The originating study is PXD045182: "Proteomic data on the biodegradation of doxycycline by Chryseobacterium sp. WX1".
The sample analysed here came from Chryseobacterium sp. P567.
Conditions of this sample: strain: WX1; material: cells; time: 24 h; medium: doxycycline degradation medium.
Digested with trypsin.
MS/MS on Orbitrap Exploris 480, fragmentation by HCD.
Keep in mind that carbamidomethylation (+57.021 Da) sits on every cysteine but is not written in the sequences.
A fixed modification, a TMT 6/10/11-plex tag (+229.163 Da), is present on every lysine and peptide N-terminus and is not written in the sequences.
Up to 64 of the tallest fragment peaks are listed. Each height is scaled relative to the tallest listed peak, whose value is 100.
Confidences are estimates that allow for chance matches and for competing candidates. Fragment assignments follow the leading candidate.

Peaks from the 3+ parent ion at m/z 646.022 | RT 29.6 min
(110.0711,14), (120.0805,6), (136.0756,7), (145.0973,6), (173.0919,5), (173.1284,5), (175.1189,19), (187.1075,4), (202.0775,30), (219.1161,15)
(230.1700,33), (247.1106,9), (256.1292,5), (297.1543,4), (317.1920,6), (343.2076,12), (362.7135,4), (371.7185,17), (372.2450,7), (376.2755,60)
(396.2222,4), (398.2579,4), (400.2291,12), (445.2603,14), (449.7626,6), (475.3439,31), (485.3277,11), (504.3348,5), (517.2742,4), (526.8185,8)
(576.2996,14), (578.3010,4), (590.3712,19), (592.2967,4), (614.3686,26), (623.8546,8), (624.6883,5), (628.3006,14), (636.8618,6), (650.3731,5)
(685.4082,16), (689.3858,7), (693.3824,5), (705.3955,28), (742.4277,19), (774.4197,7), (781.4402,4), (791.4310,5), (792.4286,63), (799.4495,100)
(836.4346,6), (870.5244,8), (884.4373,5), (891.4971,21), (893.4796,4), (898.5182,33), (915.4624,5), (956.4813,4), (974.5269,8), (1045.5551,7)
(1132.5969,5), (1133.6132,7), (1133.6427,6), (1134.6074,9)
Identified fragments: int VS (187.1075), int VM[+15.9949]-28 (219.1161), tag ion (230.1700), int VM[+15.9949] (247.1106), b_2 (372.2450), y_1 (376.2755), y_2 (475.3439), b_3 (485.3277), y_3 (590.3712), b_4 (614.3686), precursor-64(3+) (624.6883), b_5 (685.4082), y_4 (705.3955), b_6 (742.4277), y_5-18 (774.4197), b_7-18 (781.4402), y_5 (792.4286), b_7 (799.4495), a_8 (870.5244), y_6 (891.4971), b_8 (898.5182), b_9 (1045.5551)
ID: AALEAGGVM[+15.9949]VSDDVK 0.99
PTMs: oxidation on M9 | Molecular formula: C77[13C]8H144N18[15N]2O28S | Matched intensity: 62% | Bonds covered: 13 of 14 | Order not shown by the fragments: A1-A2